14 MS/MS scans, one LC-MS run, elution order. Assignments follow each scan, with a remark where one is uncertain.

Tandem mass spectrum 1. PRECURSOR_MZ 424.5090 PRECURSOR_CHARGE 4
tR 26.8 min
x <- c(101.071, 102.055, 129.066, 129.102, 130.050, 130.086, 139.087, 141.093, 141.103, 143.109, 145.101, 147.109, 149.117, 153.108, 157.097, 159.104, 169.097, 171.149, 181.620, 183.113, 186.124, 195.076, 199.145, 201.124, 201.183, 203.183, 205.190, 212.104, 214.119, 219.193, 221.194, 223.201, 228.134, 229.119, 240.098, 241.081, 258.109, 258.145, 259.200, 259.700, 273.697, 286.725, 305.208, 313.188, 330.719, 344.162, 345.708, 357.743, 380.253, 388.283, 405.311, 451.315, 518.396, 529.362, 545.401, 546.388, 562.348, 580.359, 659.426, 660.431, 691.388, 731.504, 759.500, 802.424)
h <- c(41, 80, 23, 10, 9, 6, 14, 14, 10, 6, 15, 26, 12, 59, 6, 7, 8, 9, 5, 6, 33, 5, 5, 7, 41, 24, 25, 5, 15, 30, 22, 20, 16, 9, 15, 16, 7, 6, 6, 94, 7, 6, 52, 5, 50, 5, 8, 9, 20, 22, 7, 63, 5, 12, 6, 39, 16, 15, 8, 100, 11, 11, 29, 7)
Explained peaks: y1 (451.32) | y2 (580.36) | b2 (546.39) | b2^2+ (273.70) | b3 (660.43) | b3^2+ (330.72) | b4 (759.50) | b4^2+ (380.25) | y2-18 (562.35) | y3-17 (691.39) | y3-18^2+ (345.71) | b2-17 (529.36) | a1 (405.31) | a2 (518.40) | a4 (731.50) | imm(Q) (101.07) | imm(E) (102.06) | whole tag (305.21)
Peptide matches:
1. K(+304.21)LNVVEQEK(+304.21), probability 0.70

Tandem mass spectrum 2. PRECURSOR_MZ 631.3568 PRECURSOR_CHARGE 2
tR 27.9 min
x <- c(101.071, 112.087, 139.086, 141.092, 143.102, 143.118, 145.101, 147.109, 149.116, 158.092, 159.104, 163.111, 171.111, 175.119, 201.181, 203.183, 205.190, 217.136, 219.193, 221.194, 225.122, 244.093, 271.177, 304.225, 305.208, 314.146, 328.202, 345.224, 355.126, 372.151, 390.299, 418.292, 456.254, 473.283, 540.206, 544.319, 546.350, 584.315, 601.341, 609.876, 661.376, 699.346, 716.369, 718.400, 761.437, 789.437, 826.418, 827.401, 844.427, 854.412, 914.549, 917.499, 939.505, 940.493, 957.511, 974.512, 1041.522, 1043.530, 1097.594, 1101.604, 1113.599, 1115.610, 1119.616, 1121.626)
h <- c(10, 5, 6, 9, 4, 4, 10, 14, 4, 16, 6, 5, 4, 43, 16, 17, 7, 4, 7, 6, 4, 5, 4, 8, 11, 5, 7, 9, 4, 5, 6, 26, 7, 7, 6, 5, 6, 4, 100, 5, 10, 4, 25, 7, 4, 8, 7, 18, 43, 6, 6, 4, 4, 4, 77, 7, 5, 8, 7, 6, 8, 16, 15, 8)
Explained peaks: y1 (175.12) | y3 (345.22) | y4 (473.28) | y5 (544.32) | y6 (601.34) | y7 (716.37) | y8 (844.43) | b1 (418.29) | b2 (546.35) | b3 (661.38) | b4 (718.40) | b5 (789.44) | b6 (917.50) | b7 (974.51) | y1-17 (158.09) | y2-17 (271.18) | y3-17 (328.20) | y4-17 (456.25) | y6-17 (584.32) | y7-17 (699.35) | y8-17 (827.40) | a1 (390.30) | internal GI-28 (143.12) | internal GI (171.11) | internal QN(+0.98) (244.09) | internal GAQG (314.15) | internal QN(+0.98)GA (372.15) | imm(Q) (101.07) | imm(R-17) (112.09)
Peptide matches:
1. (+304.21)-IQN(+0.98)GAQGIR, probability 0.99

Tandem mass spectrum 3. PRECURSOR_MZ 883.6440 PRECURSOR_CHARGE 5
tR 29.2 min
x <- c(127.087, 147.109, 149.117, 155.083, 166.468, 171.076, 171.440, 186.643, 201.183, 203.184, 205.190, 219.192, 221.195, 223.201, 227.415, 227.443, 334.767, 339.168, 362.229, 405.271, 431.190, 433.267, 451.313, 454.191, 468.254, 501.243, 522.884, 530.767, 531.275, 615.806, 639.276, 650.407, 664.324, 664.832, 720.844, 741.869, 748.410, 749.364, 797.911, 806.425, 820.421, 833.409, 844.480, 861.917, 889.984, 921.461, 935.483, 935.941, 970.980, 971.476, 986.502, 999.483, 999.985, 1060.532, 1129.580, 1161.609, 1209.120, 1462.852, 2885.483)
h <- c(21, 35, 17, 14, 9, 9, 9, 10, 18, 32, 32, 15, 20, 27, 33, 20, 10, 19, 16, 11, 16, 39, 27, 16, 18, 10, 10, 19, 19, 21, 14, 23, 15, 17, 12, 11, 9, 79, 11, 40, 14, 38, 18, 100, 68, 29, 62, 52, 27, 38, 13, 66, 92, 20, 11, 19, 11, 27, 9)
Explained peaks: y1 (451.31) | y4 (650.41) | y7^2+ (468.25) | y13^2+ (889.98) | y20^2+ (1209.12) | y20^3+ (806.43) | b1 (362.23) | b2 (433.27) | b8 (1060.53) | b8^2+ (530.77) | b10^2+ (615.81) | b11^2+ (664.32) | b12^2+ (720.84) | b13^2+ (749.36) | b15^2+ (833.41) | b16^2+ (861.92) | b18^2+ (970.98) | b19^2+ (999.48) | y5-17 (748.41) | a2 (405.27) | internal P(+15.99)G (171.08) | internal PP(+15.99)GAD (454.19) | internal PAGFAG (501.24) | internal PGAK(+304.21)GE (844.48) | b11^2+ 13C (664.83) | b18^2+ 13C (971.48) | b19^2+ 13C (999.99)
Peptide matches:
1. (+304.21)-GAP(+15.99)GDRGEP(+15.99)GPP(+15.99)GPAGFAGPP(+15.99)GADGQPGAK(+304.21)GEP(+15.99)GDAGAK(+304.21), probability 0.30

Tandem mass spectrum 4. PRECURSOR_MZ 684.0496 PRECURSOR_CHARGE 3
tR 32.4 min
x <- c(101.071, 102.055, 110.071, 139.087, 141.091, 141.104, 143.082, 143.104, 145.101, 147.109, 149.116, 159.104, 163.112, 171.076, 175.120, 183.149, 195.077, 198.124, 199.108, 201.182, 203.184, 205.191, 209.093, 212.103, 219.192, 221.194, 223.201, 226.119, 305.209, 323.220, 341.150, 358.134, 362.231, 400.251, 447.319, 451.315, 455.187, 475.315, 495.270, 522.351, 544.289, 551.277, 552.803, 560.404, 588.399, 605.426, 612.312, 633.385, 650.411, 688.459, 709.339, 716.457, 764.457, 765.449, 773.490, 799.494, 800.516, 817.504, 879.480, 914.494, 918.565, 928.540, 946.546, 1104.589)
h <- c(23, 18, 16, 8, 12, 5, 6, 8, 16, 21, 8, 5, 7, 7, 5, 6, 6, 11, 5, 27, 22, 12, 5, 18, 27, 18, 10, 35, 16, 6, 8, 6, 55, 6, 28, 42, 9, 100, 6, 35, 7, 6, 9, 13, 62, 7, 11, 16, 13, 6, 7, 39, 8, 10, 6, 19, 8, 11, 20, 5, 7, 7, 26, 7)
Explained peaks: y1 (451.32) | y2 (522.35) | y3 (650.41) | y4 (764.46) | y5 (879.48) | y7 (1104.59) | y7^2+ (552.80) | b1 (362.23) | b2 (475.32) | b3 (588.40) | b4 (716.46) | b5 (817.50) | b6 (946.55) | y3-17 (633.39) | y7-17^2+ (544.29) | b5-18 (799.49) | b6-18 (928.54) | a2 (447.32) | a3 (560.40) | a4 (688.46) | internal PQ-28 (198.12) | internal PQ (226.12) | internal QN(+0.98)N (358.13) | internal PQN(+0.98)N (455.19) | imm(Q) (101.07) | imm(E) (102.06) | whole tag (305.21)
Peptide matches:
1. (+304.21)-GLLQTEPQN(+0.98)NQAK(+304.21), probability 0.60
2. (+304.21)-GLLQTEPQNN(+0.98)QAK(+304.21), probability 0.35

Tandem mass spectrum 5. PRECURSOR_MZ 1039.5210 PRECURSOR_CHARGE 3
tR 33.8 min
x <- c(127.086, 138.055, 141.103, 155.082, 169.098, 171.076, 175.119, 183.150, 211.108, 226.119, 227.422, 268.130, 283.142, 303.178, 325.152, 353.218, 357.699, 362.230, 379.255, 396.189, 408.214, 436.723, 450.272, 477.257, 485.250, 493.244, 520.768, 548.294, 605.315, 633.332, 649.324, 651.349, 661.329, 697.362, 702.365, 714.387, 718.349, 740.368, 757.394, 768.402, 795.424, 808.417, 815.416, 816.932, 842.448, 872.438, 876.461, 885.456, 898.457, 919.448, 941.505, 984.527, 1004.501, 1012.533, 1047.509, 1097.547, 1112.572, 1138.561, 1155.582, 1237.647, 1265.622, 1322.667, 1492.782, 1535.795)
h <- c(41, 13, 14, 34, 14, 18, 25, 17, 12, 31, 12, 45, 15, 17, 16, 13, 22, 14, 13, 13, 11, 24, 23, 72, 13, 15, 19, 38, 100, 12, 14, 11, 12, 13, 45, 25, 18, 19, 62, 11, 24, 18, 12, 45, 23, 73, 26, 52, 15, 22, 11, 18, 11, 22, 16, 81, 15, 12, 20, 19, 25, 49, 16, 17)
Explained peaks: y1 (175.12) | b1 (362.23) | b2 (477.26) | b3 (548.29) | b4 (605.32) | b5 (702.37) | b6 (815.42) | b7 (872.44) | b25^2+ (1265.62) | internal AGP (226.12)
Peptide matches:
1. (+304.21)-GDAGPP(+15.99)GPTGIRGLVGHP(+15.99)GSP(+15.99)GADGAQGRR, probability 0.25
2. (+304.21)-GDAGPP(+15.99)GP(+15.99)TGIRGLVGHP(+15.99)GSPGADGAQGRR, probability 0.05
3. (+304.21)-GDAGPP(+15.99)GP(+15.99)TGIRGLVGHPGSP(+15.99)GADGAQGRR, probability 0.05

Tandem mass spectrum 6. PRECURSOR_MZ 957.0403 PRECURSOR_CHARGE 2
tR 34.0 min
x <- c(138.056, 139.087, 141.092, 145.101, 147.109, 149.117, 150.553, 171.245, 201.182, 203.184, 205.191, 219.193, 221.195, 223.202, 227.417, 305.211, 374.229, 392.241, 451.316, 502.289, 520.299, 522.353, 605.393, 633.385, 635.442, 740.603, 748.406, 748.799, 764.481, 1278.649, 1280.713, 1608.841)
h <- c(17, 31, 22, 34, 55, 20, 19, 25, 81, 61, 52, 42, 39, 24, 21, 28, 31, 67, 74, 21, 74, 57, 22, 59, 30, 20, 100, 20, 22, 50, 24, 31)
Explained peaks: y1 (451.32) | y2 (522.35) | y3 (635.44) | y4 (764.48) | y9 (1280.71) | b1 (392.24) | b2 (520.30) | b3 (633.39) | b4 (748.41) | b9 (1278.65) | b2-18 (502.29) | a3 (605.39) | whole tag (305.21)
Peptide matches:
1. (+304.21)-SQLN(+0.98)SQSVEIAK(+304.21), probability 0.99

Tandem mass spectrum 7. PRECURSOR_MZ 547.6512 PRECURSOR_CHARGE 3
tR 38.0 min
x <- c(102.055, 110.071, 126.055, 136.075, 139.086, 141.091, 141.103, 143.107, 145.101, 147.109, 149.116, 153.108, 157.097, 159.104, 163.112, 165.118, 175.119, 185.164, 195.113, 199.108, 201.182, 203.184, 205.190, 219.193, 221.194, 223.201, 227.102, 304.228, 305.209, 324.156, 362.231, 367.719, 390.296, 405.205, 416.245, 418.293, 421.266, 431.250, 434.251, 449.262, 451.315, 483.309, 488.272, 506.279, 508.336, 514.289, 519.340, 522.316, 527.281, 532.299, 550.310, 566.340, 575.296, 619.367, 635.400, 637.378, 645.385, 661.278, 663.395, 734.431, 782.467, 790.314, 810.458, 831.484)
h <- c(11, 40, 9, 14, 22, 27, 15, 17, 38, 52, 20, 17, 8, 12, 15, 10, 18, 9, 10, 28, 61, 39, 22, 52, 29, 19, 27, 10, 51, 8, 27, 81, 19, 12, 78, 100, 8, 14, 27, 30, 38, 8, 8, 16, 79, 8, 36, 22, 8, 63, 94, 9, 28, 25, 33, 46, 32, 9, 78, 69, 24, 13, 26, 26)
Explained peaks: y1 (451.32) | y2 (508.34) | y3 (637.38) | y4 (734.43) | y4^2+ (367.72) | y5 (831.48) | y5^2+ (416.25) | b1 (362.23) | b2 (449.26) | b3 (550.31) | b4 (663.40) | b5 (810.46) | y3-18 (619.37) | b2-18 (431.25) | b3-18 (532.30) | b4-18 (645.39) | a2 (421.27) | a3 (522.32) | a4 (635.40) | a5 (782.47) | internal PP (195.11) | internal PE-28 (199.11) | internal PE (227.10) | internal PPE (324.16) | imm(E) (102.06) | whole tag (305.21)
Peptide matches:
1. (+304.21)-GSTLFPPEGK(+304.21), probability 0.99

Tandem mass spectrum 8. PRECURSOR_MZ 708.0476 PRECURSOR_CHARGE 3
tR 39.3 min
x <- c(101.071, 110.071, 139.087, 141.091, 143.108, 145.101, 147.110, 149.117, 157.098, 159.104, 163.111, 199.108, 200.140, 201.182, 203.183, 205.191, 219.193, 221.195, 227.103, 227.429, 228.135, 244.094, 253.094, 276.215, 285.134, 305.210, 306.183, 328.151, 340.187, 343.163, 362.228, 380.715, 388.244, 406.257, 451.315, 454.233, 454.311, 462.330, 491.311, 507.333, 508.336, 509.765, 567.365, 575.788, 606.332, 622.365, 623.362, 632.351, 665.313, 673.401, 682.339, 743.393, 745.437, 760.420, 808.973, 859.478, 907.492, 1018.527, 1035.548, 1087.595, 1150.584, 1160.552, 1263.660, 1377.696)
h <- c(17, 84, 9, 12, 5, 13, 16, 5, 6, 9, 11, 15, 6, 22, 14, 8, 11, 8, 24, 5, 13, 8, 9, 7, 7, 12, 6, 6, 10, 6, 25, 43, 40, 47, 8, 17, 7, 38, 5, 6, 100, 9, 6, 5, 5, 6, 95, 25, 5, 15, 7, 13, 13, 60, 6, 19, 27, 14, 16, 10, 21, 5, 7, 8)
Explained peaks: y1 (451.32) | y2 (623.36) | y3 (760.42) | y3^2+ (380.72) | y4 (907.49) | y5 (1035.55) | y6 (1150.58) | y6^2+ (575.79) | y7 (1263.66) | y8 (1377.70) | b1 (406.26) | b3 (632.35) | b4 (745.44) | b5 (859.48) | b7 (1087.60) | y2-17 (606.33) | y3-17 (743.39) | y5-17 (1018.53) | y5-17^2+ (509.77) | internal PE-28 (199.11) | internal LN-28 (200.14) | internal PE (227.10) | internal LN (228.14) | internal DQ (244.09) | internal FH (285.13) | internal PEL (340.19) | internal PELNLD (682.34) | imm(Q) (101.07) | imm(H) (110.07) | whole tag (305.21)
Peptide matches:
1. (+304.21)-TPELNLDQFHD(+57.02)K(+304.21), probability 0.75

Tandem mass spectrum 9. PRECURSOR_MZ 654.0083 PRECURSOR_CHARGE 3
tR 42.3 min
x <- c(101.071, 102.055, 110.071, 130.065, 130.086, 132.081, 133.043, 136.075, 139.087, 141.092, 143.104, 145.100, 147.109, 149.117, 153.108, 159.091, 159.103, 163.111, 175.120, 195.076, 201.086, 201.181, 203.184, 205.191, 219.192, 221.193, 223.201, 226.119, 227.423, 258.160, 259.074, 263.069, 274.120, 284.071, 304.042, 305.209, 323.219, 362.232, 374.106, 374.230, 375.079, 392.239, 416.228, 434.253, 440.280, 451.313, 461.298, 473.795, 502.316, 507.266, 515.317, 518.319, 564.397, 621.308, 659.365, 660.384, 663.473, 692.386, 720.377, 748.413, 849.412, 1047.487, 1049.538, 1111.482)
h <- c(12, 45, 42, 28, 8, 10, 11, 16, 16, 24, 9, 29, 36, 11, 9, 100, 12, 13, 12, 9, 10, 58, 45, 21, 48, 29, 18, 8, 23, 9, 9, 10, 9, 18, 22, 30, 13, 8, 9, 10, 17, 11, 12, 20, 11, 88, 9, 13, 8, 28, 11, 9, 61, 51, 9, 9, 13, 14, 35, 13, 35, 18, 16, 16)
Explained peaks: y1 (451.31) | y2 (564.40) | b1 (392.24) | b2 (507.27) | b3 (621.31) | b4 (720.38) | b5 (849.41) | b7 (1111.48) | imm(E) (102.06) | imm(W) (159.09) | whole tag (305.21)
Peptide matches:
1. (+304.21)-SN(+0.98)NVEM(+15.99)DWVLK(+304.21), probability 0.90

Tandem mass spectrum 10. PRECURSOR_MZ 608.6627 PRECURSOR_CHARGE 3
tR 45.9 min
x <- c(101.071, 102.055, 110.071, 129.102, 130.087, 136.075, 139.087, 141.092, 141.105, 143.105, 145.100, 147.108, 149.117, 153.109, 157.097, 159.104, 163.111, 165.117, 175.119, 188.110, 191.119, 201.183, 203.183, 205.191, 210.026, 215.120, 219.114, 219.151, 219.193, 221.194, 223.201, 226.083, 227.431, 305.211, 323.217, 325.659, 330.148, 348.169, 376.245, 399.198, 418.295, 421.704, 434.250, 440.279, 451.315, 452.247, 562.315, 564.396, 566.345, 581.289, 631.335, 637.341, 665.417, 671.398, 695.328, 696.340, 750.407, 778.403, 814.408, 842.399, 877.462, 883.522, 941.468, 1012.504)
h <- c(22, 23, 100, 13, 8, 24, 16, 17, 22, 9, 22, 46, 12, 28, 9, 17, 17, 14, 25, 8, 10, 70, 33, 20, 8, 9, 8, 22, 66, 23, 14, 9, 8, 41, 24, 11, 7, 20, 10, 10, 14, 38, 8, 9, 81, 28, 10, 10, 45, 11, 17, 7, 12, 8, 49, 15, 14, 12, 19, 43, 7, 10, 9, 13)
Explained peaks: y1 (451.32) | y2 (566.35) | y3 (665.42) | y5 (883.52) | b1 (452.25) | b2 (581.29) | b3 (695.33) | b4 (842.40) | b5 (941.47) | b6 (1012.50) | b3-64 (631.34) | b4-64 (778.40) | a4 (814.41) | imm(E) (102.06) | whole tag (305.21)
Peptide matches:
1. (+304.21)-M(+15.99)ENFVAFVDK(+304.21), probability 0.99

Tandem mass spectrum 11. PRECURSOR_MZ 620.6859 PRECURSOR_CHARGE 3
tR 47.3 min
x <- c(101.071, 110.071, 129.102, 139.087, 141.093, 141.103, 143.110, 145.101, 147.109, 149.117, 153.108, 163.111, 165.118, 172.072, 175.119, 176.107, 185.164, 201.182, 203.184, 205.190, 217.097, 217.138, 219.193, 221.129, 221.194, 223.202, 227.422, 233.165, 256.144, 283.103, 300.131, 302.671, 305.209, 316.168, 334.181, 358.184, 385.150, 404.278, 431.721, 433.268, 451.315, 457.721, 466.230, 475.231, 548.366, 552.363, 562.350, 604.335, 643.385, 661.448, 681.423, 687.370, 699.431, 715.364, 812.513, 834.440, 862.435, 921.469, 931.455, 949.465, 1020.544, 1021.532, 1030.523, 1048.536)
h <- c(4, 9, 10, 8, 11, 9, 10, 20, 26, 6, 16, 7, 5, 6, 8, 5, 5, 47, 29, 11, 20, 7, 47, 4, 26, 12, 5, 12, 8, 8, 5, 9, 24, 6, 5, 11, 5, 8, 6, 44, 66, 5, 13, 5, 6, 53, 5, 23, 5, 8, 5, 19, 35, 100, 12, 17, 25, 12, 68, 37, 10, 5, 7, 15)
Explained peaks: y1 (451.32) | y2 (552.36) | y3 (699.43) | y4 (812.51) | b1 (433.27) | b4 (715.36) | b5 (862.44) | b6 (949.47) | b7 (1048.54) | y3-18 (681.42) | b6-18 (931.46) | b7-18 (1030.52) | a4 (687.37) | a5 (834.44) | a6 (921.47) | a7 (1020.54) | internal D(-18.01)GQ (283.10) | imm(Q) (101.07) | whole tag (305.21)
Peptide matches:
1. (+304.21)-QD(-18.01)GQFSVLFTK(+304.21), probability 0.85

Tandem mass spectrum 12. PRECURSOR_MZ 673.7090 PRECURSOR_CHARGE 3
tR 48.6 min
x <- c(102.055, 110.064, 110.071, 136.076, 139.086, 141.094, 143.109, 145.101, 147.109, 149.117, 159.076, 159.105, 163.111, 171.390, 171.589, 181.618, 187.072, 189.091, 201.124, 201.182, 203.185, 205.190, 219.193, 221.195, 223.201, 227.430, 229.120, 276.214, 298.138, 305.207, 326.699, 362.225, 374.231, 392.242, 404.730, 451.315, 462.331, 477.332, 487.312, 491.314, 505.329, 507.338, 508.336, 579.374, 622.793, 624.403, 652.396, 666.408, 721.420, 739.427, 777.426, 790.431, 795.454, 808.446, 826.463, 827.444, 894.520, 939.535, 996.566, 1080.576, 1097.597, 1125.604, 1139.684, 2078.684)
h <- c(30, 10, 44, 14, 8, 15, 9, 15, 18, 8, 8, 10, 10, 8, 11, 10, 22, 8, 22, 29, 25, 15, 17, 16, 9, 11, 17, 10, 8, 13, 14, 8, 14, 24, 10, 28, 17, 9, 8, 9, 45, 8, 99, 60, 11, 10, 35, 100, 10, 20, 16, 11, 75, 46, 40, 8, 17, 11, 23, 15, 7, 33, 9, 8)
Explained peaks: none made
Peptide matches: none found

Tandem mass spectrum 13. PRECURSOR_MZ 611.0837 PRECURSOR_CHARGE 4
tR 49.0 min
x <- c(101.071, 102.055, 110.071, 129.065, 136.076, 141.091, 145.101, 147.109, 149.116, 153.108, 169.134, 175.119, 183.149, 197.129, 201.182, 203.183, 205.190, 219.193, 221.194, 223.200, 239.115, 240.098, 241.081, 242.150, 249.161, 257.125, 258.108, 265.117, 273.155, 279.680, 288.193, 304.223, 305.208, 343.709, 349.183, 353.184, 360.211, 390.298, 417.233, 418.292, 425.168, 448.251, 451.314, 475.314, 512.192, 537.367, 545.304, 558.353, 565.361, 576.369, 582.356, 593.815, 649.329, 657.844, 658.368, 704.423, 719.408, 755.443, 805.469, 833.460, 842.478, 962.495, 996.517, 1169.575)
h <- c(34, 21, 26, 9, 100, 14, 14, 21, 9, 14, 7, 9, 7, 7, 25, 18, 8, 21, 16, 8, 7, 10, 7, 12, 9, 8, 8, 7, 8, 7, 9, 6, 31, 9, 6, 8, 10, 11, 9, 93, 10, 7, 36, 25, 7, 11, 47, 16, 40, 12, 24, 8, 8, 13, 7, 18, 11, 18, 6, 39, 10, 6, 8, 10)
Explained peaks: y1 (451.31) | y2 (582.36) | y3 (719.41) | y3^2+ (360.21) | y4^2+ (417.23) | y5 (962.50) | b1 (418.29) | b2 (475.31) | b3 (576.37) | b4 (704.42) | b5 (833.46) | b6 (996.52) | y7-17^2+ (593.82) | y8-17^2+ (657.84) | b3-18 (558.35) | a1 (390.30) | a5 (805.47) | internal QE-18 (240.10) | internal LQ (242.15) | internal QE (258.11) | imm(Q) (101.07) | imm(E) (102.06) | imm(H) (110.07) | imm(Y) (136.08) | whole tag (305.21)
Peptide matches:
1. (+304.21)-LGTQEYLQQLENHMK(+304.21) selected as M+1, probability 0.95

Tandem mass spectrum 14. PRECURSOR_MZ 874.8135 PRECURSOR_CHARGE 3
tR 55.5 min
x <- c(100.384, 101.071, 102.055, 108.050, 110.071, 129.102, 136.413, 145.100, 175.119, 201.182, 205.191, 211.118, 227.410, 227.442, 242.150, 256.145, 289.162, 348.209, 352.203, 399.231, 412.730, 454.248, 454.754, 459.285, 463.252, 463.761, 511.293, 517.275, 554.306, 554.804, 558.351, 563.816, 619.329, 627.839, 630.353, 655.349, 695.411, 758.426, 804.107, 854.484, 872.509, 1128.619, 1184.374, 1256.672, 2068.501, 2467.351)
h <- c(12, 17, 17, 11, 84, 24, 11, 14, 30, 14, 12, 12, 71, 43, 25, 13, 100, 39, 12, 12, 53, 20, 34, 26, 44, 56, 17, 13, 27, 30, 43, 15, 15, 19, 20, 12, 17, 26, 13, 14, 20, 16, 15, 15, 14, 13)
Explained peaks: y1 (175.12) | y2 (289.16) | y4 (517.28) | y5 (630.35) | y6 (758.43) | b2 (459.29) | b3 (558.35) | b4 (695.41) | b4^2+ (348.21) | b5^2+ (412.73) | b6^2+ (463.25) | b9^2+ (627.84) | y7-17 (854.48) | y10-18^2+ (619.33) | b6-18^2+ (454.25) | b8-18^2+ (554.31) | internal IQ (242.15) | imm(Q) (101.07) | imm(E) (102.06) | imm(H) (110.07) | b8-18^2+ 13C (554.80)
Peptide matches:
1. (+304.21)-PGVHETLSEIQQQLQLLDNR, probability 0.99

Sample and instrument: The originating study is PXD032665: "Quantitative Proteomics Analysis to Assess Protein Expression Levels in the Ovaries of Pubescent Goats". The sample derives from Capra hircus. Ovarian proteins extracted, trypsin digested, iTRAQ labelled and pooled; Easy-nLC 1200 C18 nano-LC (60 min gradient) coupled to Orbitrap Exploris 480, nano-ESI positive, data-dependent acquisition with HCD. Conditions of this sample: strain: Anhui white goat; material: ovary; itraq mix: prepubertal and pubertal ovaries. Enzyme: trypsin.